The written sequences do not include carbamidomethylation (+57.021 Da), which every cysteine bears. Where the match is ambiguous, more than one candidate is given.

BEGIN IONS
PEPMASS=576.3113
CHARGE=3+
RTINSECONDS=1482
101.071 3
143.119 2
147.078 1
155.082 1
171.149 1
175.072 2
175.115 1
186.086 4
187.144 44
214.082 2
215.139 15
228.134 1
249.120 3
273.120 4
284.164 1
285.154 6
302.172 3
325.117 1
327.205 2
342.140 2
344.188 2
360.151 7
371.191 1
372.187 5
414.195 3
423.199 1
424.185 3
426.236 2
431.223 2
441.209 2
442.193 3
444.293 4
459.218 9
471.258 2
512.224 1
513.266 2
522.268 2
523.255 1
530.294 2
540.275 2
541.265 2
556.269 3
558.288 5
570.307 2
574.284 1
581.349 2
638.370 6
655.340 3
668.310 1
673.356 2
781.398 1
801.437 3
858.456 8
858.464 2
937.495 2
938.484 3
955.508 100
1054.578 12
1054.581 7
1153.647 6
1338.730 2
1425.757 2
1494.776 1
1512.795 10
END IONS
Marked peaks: imm(Q) (101.071), int. SS-CO (147.078), int. PG (155.082), int. SS (175.072), int. GQ (186.086), a2 (187.144), b2 (215.139), int. QV (228.134), int. SGQ (273.120), b3-H2O (284.164), int. GQV (285.154), b3 (302.172), int. QVV (327.205), int. SSGQ (360.151), b4-H2O (371.191), int. SGQV (372.187), y4 (444.293), int. PGYGH (512.224), b6-H2O (556.269), parent-H2O(3+) (570.307), b6 (574.284), y5 (581.349), y6 (638.370), b7-H2O (655.340), b7 (673.356), y7 (801.437), y8 (858.456), y9-NH3 (938.484), y9 (955.508), y10 (1054.581), y11 (1153.647), y13 (1338.730), y14 (1425.757), y15-H2O (1494.776), y15 (1512.795)
Ranking: {"TLSSGQVVPGYGHGVLR": "near certain, 99%"}
PTMs: none; Monoisotopic mass: 1725.9162 Da; Error: -2.4 ppm; Bond coverage: 11 of 16; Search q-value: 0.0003; Protein's organism: Cicer arietinum; Observed mass: 1725.912 Da; Residues whose order the peaks leave open: T1-L2, G5-Q6, G14-R17

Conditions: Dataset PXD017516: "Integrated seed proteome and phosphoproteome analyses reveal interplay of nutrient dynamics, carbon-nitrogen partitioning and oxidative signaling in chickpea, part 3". The sample comes from Cicer arietinum. Phosphoproteome study of chickpea seeds across three sequential developmental phases (nutrient synthesis, accumulation and utilization), spanning the photoheterotrophic developing seed to mature and germinating seeds. TiO2-enriched phosphopeptides from each phase were analysed in triplicate. The protease used was trypsin. Tandem mass spectra were obtained on TripleTOF 6600.